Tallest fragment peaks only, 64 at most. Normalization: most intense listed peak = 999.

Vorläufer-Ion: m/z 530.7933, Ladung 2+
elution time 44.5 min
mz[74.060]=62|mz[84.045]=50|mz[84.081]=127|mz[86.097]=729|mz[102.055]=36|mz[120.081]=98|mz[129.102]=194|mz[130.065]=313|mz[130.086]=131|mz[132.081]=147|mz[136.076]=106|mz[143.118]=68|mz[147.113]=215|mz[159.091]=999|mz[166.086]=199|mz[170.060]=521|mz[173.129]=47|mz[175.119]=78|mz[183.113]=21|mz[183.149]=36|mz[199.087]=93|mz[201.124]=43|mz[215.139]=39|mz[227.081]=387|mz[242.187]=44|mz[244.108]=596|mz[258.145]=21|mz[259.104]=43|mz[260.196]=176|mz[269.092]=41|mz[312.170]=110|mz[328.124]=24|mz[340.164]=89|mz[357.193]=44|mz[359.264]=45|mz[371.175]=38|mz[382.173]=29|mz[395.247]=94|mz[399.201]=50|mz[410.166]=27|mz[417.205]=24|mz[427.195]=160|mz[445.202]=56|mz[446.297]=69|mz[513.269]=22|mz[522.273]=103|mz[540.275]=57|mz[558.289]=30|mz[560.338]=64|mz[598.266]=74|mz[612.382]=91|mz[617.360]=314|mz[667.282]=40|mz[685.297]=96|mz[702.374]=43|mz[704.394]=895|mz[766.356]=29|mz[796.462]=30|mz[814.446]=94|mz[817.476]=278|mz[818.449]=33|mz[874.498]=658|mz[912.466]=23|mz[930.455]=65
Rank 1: WGISGNSVLK
How sure: 99%
PTMs: none; Calculated mass: 1059.5713 Da; Error: +0.7 ppm; Matched intensity: 63%; Bond coverage: 9 of 9; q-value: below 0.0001; Protein match: Rab-GAP TBC domain-containing protein (SMACR_01716, A0A8S8ZYF8); Residues: 304-313; Protein's organism: Sordaria macrospora; Neutral mass: 1059.572 Da
Fragment annotation:
m/z 84.081: Imm-K-NH3
m/z 86.097: Imm-L/I
m/z 129.102: y1-H2O
m/z 130.086: y1-NH3
m/z 147.113: y1
m/z 159.091: Imm-W
m/z 173.129: internal IS-CO
m/z 183.113: internal IS-H2O
m/z 201.124: internal IS
m/z 242.187: y2-H2O
m/z 244.108: b2
m/z 258.145: internal GIS
m/z 259.104: internal SGN
m/z 260.196: y2
m/z 357.193: b3
m/z 359.264: y3
m/z 446.297: y4
m/z 522.273: precursor-NH3++
m/z 560.338: y5
m/z 598.266: b6-NH3
m/z 617.360: y6
m/z 685.297: b7-NH3
m/z 704.394: y7
m/z 817.476: y8
m/z 874.498: y9

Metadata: The material is from Sordaria macrospora. Recorded for this sample: strain: R19027 (wild type); genotype: wild type; genome: PRJNA391581; material: mycelium; time: 7 days; medium: BMM liquid medium; method: trypsin digestion, pH 8. Peptides were generated by digestion with trypsin.